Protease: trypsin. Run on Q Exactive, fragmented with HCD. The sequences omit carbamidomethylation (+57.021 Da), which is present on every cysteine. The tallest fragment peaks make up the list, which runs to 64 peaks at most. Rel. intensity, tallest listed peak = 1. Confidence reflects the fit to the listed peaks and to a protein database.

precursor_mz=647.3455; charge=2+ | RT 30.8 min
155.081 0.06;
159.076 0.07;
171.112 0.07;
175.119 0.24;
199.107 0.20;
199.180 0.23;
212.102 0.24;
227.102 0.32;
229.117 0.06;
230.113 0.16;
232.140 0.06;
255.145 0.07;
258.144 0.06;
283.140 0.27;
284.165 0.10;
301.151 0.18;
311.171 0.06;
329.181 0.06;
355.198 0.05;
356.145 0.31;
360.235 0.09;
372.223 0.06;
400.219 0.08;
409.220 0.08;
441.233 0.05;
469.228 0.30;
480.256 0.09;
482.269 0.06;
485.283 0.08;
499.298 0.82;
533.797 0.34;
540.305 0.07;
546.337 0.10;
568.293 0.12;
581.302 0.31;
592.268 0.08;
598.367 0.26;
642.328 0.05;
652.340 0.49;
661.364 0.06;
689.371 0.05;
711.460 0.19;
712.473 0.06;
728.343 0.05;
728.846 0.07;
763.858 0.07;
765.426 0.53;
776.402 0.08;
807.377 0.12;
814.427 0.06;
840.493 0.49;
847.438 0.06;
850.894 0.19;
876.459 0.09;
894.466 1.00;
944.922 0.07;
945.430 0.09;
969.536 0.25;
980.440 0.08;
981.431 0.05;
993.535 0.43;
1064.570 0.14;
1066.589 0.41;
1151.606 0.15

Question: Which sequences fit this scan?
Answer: AASAVELATAFSR
Match confidence: secure

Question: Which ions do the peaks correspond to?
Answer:
- AS internal, 159.08
- AV internal, 171.11
- y1, 175.12
- b3-H2O, 212.10
- VE internal, 229.12
- b3, 230.11
- SAV internal, 258.14
- b4-H2O, 283.14
- b4, 301.15
- ASAV internal, 329.18
- a5, 372.22
- b5, 400.22
- y3, 409.22
- y4, 480.26
- y5, 581.30
- y6, 652.34
- y7, 765.43
- b9, 814.43
- y8-H2O, 876.46
- y8, 894.47
- y9, 993.54
- y10, 1064.57
- y11, 1151.61

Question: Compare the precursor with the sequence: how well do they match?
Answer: Since the calculated m/z is 647.3435, the error works out to +3.1 ppm.

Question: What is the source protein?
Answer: Uncharacterized protein LOC104229068 isoform X1 (LOC104229068, A0A1U7WRL4, Nicotiana sylvestris), residues 586 to 598; it is shared, with other genes numbering 2.

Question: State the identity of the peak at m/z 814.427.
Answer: That's b9 at m/z 814.427, in other words the first 9 residues (AASAVELAT), charge 1+.

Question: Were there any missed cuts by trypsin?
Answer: No missed cleavages.